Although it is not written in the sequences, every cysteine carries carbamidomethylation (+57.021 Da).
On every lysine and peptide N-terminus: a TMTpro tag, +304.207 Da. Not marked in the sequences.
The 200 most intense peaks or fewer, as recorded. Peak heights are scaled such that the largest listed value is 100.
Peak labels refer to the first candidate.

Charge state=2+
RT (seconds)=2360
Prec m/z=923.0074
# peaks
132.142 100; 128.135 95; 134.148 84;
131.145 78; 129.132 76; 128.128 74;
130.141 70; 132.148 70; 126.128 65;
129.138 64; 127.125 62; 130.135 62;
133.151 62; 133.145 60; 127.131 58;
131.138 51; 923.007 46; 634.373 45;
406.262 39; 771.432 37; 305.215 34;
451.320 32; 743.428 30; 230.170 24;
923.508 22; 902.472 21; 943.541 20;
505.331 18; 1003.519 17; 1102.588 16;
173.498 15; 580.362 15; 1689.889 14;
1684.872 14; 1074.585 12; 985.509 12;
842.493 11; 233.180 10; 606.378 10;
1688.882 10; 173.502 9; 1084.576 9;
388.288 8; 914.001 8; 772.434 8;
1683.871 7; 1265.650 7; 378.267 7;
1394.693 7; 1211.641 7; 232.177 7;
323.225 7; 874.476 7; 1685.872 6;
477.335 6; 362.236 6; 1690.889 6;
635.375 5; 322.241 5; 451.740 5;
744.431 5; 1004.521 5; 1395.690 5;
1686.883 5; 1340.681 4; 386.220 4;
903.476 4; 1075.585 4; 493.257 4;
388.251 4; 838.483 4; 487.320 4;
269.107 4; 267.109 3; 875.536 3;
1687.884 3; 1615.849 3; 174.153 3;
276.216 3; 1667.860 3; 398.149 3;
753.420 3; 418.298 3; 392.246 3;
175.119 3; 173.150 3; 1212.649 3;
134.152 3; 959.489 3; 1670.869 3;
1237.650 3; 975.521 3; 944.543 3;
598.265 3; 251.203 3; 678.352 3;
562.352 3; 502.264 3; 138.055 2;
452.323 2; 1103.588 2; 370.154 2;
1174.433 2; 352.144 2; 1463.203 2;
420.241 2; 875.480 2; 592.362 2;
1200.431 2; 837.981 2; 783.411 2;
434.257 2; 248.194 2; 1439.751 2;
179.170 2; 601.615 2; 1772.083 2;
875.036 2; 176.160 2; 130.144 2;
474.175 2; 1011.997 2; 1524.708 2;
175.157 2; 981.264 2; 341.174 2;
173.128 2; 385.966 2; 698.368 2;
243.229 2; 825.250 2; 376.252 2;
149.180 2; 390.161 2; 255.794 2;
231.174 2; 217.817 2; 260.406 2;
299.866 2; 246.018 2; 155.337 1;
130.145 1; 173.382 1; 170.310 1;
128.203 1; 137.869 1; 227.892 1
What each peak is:
- 132.142: reporter ion
- 128.135: reporter ion
- 134.148: reporter ion
- 131.145: reporter ion
- 129.132: reporter ion
- 128.128: reporter ion
- 130.141: reporter ion
- 132.148: reporter ion
- 126.128: reporter ion
- 129.138: reporter ion
- 127.125: reporter ion
- 130.135: reporter ion
- 133.151: reporter ion
- 133.145: reporter ion
- 127.131: reporter ion
- 131.138: reporter ion
- 923.007: precursor(2+)
- 634.373: b3
- 406.262: b1
- 771.432: b4
- 305.215: intact tag
- 451.320: y1
- 743.428: y3
- 923.508: precursor(2+) M+1
- 902.472: b5
- 943.541: y5
- 505.331: b2
- 1003.519: b6
- 1102.588: b7
- 580.362: y2
- 1074.585: y6
- 985.509: b6-H2O
- 842.493: y4
- 606.378: a3
- 1084.576: b7-H2O
- 914.001: precursor-H2O(2+)
- 772.434: b4 M+1
- 1265.650: b8
- 378.267: a1
- 1394.693: b9
- 1211.641: y7
- 874.476: a5
- 477.335: a2
- 635.375: b3 M+1
- 451.740: b5(2+)
- 744.431: y3 M+1
- 1004.521: b6 M+1
- 1395.690: b9 M+1
- 1340.681: y8
- 903.476: b5 M+1
- 1075.585: y6 M+1
- 493.257: b6-H2O(2+)
- 487.320: b2-H2O
- 269.107: internal HM
- 267.109: internal EH
- 398.149: internal EHM
- 753.420: b4-H2O
- 1212.649: y7 M+1
- 134.152: reporter ion
- 1237.650: a8
- 975.521: a6
- 944.543: y5 M+1
- 562.352: y2-H2O
- 502.264: b6(2+)
- 452.323: y1 M+1
- 1103.588: b7 M+1
- 370.154: internal HMT
- 352.144: internal HMT-H2O
- 875.480: a5 M+1
- 1439.751: y9
- 130.144: reporter ion
- 130.145: reporter ion
Peptide call: TVEHMTVYEK
Estimated confidence: almost certain
Modifications: only the fixed ones
Precursor error: +0.2 ppm
Cleavages seen: 9 of 9
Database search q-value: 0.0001
Protein: Glycerophosphocholine cholinephosphodiesterase ENPP6 (Enpp6, B0BND0)
Order not shown by the fragments: none

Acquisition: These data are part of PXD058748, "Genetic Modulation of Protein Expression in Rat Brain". The sample was prepared from Rattus norvegicus. Conditions of this sample: material: whole brain. The protease used was trypsin. The mass spectrometer used was Orbitrap Fusion, with HCD as the fragmentation method.